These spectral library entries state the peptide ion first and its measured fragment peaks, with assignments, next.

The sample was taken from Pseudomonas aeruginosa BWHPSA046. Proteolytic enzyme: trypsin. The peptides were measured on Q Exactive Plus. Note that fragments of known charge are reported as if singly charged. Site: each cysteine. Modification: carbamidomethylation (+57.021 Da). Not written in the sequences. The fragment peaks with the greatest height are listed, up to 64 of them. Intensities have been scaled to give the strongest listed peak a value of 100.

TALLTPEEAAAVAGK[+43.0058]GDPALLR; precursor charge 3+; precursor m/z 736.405
157.097 6
159.092 5
173.092 30 b(2)
175.119 16 y(1)
177.112 6
185.092 12
199.181 7
211.145 5
212.104 5
215.139 5
227.103 5
227.176 6
241.156 7
280.167 7
286.176 34 b(3)
298.176 54
356.146 12 internal PEE
369.214 5
383.265 16
393.250 5
399.262 9 b(4)
403.231 8
411.260 34
427.184 10 internal PEEA
482.301 5 b(5)-H2O
498.222 7 internal PEEAA
499.276 5
500.308 7 b(5)
524.345 10
569.260 19 internal PEEAAA
569.379 100 y(5)
589.297 13
668.327 11
670.308 5
684.409 9 y(6)
741.428 58 y(7)
769.375 5
779.371 5
801.373 59
832.958 13
847.442 6
855.433 6
863.474 5
864.460 5
878.441 6
896.476 5 y(18)-NH3++
912.519 6 y(8)
926.534 17
948.442 77
952.518 25 y(9)-NH3
960.529 11
969.549 38 y(9)
997.566 20
1023.567 11 y(10)-NH3
1040.584 39 y(10)
1061.526 85
1068.556 9 b(11)
1139.663 10 y(11)
1167.678 5
1174.616 29
1210.693 5 y(12)
1665.888 15
1707.901 9 y(17)
1765.933 7
P(correct): 90%